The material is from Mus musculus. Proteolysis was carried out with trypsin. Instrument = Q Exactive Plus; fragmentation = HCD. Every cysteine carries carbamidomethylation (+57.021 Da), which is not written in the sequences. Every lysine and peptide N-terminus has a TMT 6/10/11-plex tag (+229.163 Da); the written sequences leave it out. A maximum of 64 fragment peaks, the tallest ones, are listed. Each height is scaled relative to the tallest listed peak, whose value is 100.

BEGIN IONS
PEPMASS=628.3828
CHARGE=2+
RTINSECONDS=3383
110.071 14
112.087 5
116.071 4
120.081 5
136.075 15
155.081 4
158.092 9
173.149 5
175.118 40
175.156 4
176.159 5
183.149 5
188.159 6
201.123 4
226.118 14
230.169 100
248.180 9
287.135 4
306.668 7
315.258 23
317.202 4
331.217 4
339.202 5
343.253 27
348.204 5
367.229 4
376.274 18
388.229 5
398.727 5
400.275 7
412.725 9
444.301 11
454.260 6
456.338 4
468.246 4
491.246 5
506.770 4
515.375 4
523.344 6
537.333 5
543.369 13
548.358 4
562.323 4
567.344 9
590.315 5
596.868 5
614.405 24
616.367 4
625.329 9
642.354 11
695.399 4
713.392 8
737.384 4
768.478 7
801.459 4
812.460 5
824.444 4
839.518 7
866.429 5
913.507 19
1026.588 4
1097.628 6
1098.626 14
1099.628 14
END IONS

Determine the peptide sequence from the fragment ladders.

The neutral mass calculated from the precursor m/z 628.3828 and charge 2+ is 1254.751 Da.

y series, C-terminal residue first, counted from water plus a proton (19.018):
y1 175.118: +156.100 = R
y ion 642.354: +467.236 = an unresolved gap
y ion 713.392: +71.038 = A
y ion 812.460: +99.068 = V
y ion 913.507: +101.047 = T
What is left from the last y ion to MH+: 342.25 = L/I with the terminal +229.16

Reading the b ions from the N-terminus, with a proton (1.007) as the start:
b1 343.253: +342.246 = L/I with the terminal +229.16
b2 444.301: +101.048 = T
b3 543.369: +99.068 = V
b4 614.405: +71.036 = A
b6 768.478: +154.073 = a gap (could be G + P, in either order)
b7 839.518: +71.040 = A
MH+ less water exceeds the last b ion by 398.23, corresponding to an unresolved gap

From b 839.518, y 175.118 and the neutral mass: 242.13 = a gap (could be E + L/I, in either order)

Partial sequence: LTVA[154.073]A[242.13]R. Any L could be I.

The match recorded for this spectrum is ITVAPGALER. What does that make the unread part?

154.073: PG, 154.074 by calculation
242.13: LE, 242.127 by calculation
Its calculated mass is 1254.750 Da, and the precursor gives 1254.751.

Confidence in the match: near certain
Ion assignments:
175.118: y1
642.354: y6
713.392: y7
812.460: y8
913.507: y9
343.253: b1
444.301: b2
543.369: b3
614.405: b4
768.478: b6
839.518: b7
158.092: y1-17
287.135: y2-17
625.329: y6-17
315.258: a1
515.375: a3
226.118: int. APG
339.202: int. PGAL
468.246: int. PGALE
112.087: R-17 immonium
230.169: cleaved tag